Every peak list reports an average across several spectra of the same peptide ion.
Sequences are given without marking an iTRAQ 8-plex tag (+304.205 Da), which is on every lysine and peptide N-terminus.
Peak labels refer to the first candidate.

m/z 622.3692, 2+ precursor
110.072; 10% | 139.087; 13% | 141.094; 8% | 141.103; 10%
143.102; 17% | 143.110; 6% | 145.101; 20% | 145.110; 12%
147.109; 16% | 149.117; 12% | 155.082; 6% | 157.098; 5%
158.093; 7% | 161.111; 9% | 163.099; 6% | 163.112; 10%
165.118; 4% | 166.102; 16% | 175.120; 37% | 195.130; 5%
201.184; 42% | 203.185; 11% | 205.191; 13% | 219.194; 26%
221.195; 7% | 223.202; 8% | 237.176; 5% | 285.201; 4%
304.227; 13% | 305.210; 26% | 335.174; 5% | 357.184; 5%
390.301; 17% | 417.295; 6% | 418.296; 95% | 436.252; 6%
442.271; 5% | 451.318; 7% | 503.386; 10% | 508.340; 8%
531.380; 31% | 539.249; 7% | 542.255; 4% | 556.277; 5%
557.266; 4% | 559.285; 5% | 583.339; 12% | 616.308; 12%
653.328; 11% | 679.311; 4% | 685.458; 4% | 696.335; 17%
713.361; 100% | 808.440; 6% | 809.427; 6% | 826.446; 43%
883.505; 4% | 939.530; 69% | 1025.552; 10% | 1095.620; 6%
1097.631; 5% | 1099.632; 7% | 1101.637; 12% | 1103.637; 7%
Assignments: y(7) 713.36, b(1) 418.30, y(8) 826.45, y(1) 175.12, b(2) 531.38, tag ion 305.21, a(1) 390.30, y(7)-NH3 696.34, y(6) 616.31, a(2) 503.39, y(1)-NH3 158.09, int. PGPTGE 539.25, y(8)-H2O 808.44, y(8)-NH3 809.43, int. PG 155.08, y(5) 559.29, y(7) 2+ 357.18, y(5)-NH3 542.26, b(4) 685.46
Possible sequences:
1. LLPGPTGER (0.99)
PTMs: only the fixed ones
Theoretical neutral mass: 1242.7239 Da
Matched intensity: 47%
Cleavages seen: 5 of 8
From protein: Bifunctional protein PutA (putA, P09546)
Protein positions: 1174-1182
Order not shown by the fragments: P5-E8

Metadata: Sample origin: Escherichia coli. These are HCD spectra.